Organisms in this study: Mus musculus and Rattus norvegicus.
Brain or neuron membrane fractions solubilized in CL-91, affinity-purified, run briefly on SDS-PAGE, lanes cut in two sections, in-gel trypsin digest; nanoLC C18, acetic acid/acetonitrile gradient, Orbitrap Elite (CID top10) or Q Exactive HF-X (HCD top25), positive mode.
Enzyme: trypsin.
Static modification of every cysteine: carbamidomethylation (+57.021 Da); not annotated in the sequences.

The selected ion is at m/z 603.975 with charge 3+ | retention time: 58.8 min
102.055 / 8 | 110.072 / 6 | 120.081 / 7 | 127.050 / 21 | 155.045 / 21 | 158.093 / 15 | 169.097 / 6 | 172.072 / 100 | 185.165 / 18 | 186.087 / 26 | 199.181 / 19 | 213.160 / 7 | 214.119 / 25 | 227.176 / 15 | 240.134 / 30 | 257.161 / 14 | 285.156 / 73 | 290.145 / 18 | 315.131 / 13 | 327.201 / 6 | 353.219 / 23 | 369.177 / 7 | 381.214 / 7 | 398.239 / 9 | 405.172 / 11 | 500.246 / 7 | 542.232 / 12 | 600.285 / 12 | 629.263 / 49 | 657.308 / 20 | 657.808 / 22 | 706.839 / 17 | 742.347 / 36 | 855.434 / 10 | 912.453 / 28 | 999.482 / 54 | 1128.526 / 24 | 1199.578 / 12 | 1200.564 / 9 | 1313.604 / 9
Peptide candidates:
- GNLLVNAESGLLSHDRD [very strong]
Modifications: none | Calculated monoisotopic mass: 1808.9017 Da | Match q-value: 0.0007 | From protein: Synaptotagmin-11 (Syt11, O08835) | Residues: 92-108 | Neutral mass: 1808.903 Da | Peptide ends: one end was not made by the enzyme | Stretches of unproven order: G1-N2, R16-D17
Identified fragments: 172.072 b2 | 285.156 b3 | 999.482 y9 | 629.263 y5 | 742.347 y6 | 912.453 y8 | 186.087 int(NA) | 214.119 int(VN) | 1128.526 y10 | 657.808 y12(2+) M+1 | 155.045 b2-NH3 | 657.308 y12(2+) | 199.181 int(LL-CO) | 185.165 int(LV-CO) | 290.145 y2 | 706.839 y13(2+) | 158.093 int(NA-CO) | 227.176 int(LL) | 257.161 a3 | 315.131 y5(2+) | 542.232 y4 | 600.285 y11(2+) | 405.172 y3 | 855.434 y7 | 1313.604 y12 | 398.239 b4 | 102.055 immonium E | 381.214 b4-NH3 | 500.246 y9(2+) | 213.160 int(LV) | 110.072 immonium H | 327.201 int(LVN)